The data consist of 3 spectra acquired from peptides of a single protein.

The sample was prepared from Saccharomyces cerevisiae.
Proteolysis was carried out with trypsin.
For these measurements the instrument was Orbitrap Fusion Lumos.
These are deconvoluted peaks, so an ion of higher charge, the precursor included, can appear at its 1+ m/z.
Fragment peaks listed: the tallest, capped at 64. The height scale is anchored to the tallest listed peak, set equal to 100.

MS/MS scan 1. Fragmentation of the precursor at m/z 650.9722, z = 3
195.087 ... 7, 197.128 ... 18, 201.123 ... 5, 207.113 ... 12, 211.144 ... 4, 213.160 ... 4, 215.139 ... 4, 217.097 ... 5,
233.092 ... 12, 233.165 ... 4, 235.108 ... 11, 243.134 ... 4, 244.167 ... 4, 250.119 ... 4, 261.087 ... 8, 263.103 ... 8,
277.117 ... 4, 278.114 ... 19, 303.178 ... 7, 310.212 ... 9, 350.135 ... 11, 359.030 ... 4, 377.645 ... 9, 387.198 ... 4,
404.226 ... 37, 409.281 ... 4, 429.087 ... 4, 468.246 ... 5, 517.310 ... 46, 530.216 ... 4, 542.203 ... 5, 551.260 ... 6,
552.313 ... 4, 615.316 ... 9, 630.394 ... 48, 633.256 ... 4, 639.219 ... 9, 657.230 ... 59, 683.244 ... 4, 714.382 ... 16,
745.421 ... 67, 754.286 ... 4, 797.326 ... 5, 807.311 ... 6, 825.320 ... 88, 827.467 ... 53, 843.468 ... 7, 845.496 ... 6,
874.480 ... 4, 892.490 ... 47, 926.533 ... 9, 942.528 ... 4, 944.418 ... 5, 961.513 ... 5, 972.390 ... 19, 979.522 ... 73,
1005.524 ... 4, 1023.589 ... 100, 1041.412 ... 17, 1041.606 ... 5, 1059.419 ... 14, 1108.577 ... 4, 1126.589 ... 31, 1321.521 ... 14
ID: GHSEMDPAFSFDILTQR (99%)
Matched peaks:
195.087 ... 7 <b(2)>, 197.128 ... 18 <int. LT-H2O>, 201.123 ... 5 <unknown>, 207.113 ... 12 <int. FS-CO>, 211.144 ... 4 <unknown>, 213.160 ... 4 <unknown>, 215.139 ... 4 <int. LT>, 217.097 ... 5 <int. FS-H2O>,
233.092 ... 12 <unknown>, 233.165 ... 4 <unknown>, 235.108 ... 11 <int. FS>, 243.134 ... 4 <unknown>, 244.167 ... 4 <unknown>, 250.119 ... 4 <unknown>, 261.087 ... 8 <unknown>, 263.103 ... 8 <int. FD>,
277.117 ... 4 <unknown>, 278.114 ... 19 <unknown>, 303.178 ... 7 <y(2)>, 310.212 ... 9 <unknown>, 350.135 ... 11 <int. SFD>, 359.030 ... 4 <unknown>, 377.645 ... 9 <b(7)(2+)>, 387.198 ... 4 <y(3)-NH3>,
404.226 ... 37 <y(3)>, 409.281 ... 4 <unknown>, 429.087 ... 4 <unknown>, 468.246 ... 5 <unknown>, 517.310 ... 46 <y(4)>, 530.216 ... 4 <b(10)(2+)>, 542.203 ... 5 <b(5)>, 551.260 ... 6 <unknown>,
552.313 ... 4 <unknown>, 615.316 ... 9 <unknown>, 630.394 ... 48 <y(5)>, 633.256 ... 4 <unknown>, 639.219 ... 9 <b(6)-H2O>, 657.230 ... 59 <b(6)>, 683.244 ... 4 <unknown>, 714.382 ... 16 <unknown>,
745.421 ... 67 <y(6)>, 754.286 ... 4 <b(7)>, 797.326 ... 5 <a(8)>, 807.311 ... 6 <b(8)-H2O>, 825.320 ... 88 <b(8)>, 827.467 ... 53 <unknown>, 843.468 ... 7 <unknown>, 845.496 ... 6 <unknown>,
874.480 ... 4 <y(7)-H2O>, 892.490 ... 47 <y(7)>, 926.533 ... 9 <unknown>, 942.528 ... 4 <unknown>, 944.418 ... 5 <unknown>, 961.513 ... 5 <y(8)-H2O>, 972.390 ... 19 <b(9)>, 979.522 ... 73 <y(8)>,
1005.524 ... 4 <unknown>, 1023.589 ... 100 <unknown>, 1041.412 ... 17 <b(10)-H2O>, 1041.606 ... 5 <unknown>, 1059.419 ... 14 <b(10)>, 1108.577 ... 4 <y(9)-H2O>, 1126.589 ... 31 <y(9)>, 1321.521 ... 14 <b(12)>

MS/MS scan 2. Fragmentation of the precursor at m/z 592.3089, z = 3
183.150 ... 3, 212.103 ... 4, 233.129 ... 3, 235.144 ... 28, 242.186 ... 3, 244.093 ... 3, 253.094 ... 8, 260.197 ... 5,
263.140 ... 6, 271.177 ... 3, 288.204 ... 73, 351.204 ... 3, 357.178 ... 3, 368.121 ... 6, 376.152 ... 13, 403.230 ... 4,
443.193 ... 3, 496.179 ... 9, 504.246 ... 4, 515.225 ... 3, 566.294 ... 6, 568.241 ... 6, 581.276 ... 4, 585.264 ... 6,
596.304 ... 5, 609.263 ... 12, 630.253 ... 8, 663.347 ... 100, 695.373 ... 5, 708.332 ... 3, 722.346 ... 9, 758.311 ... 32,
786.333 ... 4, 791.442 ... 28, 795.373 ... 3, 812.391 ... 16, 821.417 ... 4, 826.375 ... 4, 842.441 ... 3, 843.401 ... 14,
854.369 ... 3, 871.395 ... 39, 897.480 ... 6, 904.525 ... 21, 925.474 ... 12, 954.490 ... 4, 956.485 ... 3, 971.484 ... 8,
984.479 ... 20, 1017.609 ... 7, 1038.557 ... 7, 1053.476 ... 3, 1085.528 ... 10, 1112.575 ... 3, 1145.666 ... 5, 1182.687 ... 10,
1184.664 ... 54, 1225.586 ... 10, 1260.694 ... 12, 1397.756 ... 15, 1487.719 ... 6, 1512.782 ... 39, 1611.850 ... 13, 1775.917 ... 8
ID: YVDHDQIIKPYDLR (99%)
Matched peaks:
183.150 ... 3 <unknown>, 212.103 ... 4 <unknown>, 233.129 ... 3 <unknown>, 235.144 ... 28 <a(2)>, 242.186 ... 3 <int. IK>, 244.093 ... 3 <int. DQ>, 253.094 ... 8 <int. DH>, 260.197 ... 5 <unknown>,
263.140 ... 6 <b(2)>, 271.177 ... 3 <y(2)-NH3>, 288.204 ... 73 <y(2)>, 351.204 ... 3 <unknown>, 357.178 ... 3 <int. DQI>, 368.121 ... 6 <int. DHD>, 376.152 ... 13 <int. PYD>, 403.230 ... 4 <y(3)>,
443.193 ... 3 <unknown>, 496.179 ... 9 <int. DHDQ>, 504.246 ... 4 <int. KPYD>, 515.225 ... 3 <b(4)>, 566.294 ... 6 <y(4)>, 568.241 ... 6 <unknown>, 581.276 ... 4 <unknown>, 585.264 ... 6 <unknown>,
596.304 ... 5 <unknown>, 609.263 ... 12 <unknown>, 630.253 ... 8 <b(5)>, 663.347 ... 100 <y(5)>, 695.373 ... 5 <unknown>, 708.332 ... 3 <unknown>, 722.346 ... 9 <unknown>, 758.311 ... 32 <b(6)>,
786.333 ... 4 <unknown>, 791.442 ... 28 <y(6)>, 795.373 ... 3 <unknown>, 812.391 ... 16 <unknown>, 821.417 ... 4 <unknown>, 826.375 ... 4 <unknown>, 842.441 ... 3 <unknown>, 843.401 ... 14 <a(7)>,
854.369 ... 3 <b(7)-NH3>, 871.395 ... 39 <b(7)>, 897.480 ... 6 <unknown>, 904.525 ... 21 <y(7)>, 925.474 ... 12 <unknown>, 954.490 ... 4 <unknown>, 956.485 ... 3 <a(8)>, 971.484 ... 8 <unknown>,
984.479 ... 20 <b(8)>, 1017.609 ... 7 <y(8)>, 1038.557 ... 7 <unknown>, 1053.476 ... 3 <unknown>, 1085.528 ... 10 <unknown>, 1112.575 ... 3 <b(9)>, 1145.666 ... 5 <y(9)>, 1182.687 ... 10 <unknown>,
1184.664 ... 54 <unknown>, 1225.586 ... 10 <unknown>, 1260.694 ... 12 <y(10)>, 1397.756 ... 15 <y(11)>, 1487.719 ... 6 <b(12)>, 1512.782 ... 39 <y(12)>, 1611.850 ... 13 <y(13)>, 1775.917 ... 8 <unknown>

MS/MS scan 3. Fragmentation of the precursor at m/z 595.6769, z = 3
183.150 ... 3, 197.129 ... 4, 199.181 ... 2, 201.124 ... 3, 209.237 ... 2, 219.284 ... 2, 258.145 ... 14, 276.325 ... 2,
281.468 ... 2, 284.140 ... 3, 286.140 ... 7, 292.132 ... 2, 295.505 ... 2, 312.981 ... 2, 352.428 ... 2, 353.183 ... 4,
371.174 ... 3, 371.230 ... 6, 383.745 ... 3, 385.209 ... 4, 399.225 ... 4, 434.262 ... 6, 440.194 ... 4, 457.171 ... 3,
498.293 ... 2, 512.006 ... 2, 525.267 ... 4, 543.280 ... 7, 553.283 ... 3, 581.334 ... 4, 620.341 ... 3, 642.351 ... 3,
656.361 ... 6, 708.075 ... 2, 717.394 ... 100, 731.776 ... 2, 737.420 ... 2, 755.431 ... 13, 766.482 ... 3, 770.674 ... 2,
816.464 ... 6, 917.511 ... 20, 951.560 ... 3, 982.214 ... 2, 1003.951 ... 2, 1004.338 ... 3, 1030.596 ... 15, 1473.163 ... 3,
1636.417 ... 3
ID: SGILGDLVLTVPWSSLK (99%)
Matched peaks:
183.150 ... 3 <unknown>, 197.129 ... 4 <int. VP>, 199.181 ... 2 <unknown>, 201.124 ... 3 <int. TV>, 209.237 ... 2 <unknown>, 219.284 ... 2 <unknown>, 258.145 ... 14 <b(3)>, 276.325 ... 2 <unknown>,
281.468 ... 2 <unknown>, 284.140 ... 3 <int. PW>, 286.140 ... 7 <int. LGD>, 292.132 ... 2 <unknown>, 295.505 ... 2 <unknown>, 312.981 ... 2 <unknown>, 352.428 ... 2 <unknown>, 353.183 ... 4 <unknown>,
371.174 ... 3 <int. PWS>, 371.230 ... 6 <b(4)>, 383.745 ... 3 <unknown>, 385.209 ... 4 <int. GDLV>, 399.225 ... 4 <int. ILGD>, 434.262 ... 6 <y(4)>, 440.194 ... 4 <unknown>, 457.171 ... 3 <unknown>,
498.293 ... 2 <unknown>, 512.006 ... 2 <unknown>, 525.267 ... 4 <b(6)-H2O>, 543.280 ... 7 <b(6)>, 553.283 ... 3 <unknown>, 581.334 ... 4 <unknown>, 620.341 ... 3 <y(5)>, 642.351 ... 3 <unknown>,
656.361 ... 6 <b(7)>, 708.075 ... 2 <unknown>, 717.394 ... 100 <y(6)>, 731.776 ... 2 <unknown>, 737.420 ... 2 <b(8)-H2O>, 755.431 ... 13 <b(8)>, 766.482 ... 3 <unknown>, 770.674 ... 2 <unknown>,
816.464 ... 6 <y(7)>, 917.511 ... 20 <y(8)>, 951.560 ... 3 <b(10)-H2O>, 982.214 ... 2 <unknown>, 1003.951 ... 2 <unknown>, 1004.338 ... 3 <unknown>, 1030.596 ... 15 <y(9)>, 1473.163 ... 3 <unknown>,
1636.417 ... 3 <unknown>

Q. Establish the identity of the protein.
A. Intermembrane lipid transfer protein VPS13 (VPS13, Q07878).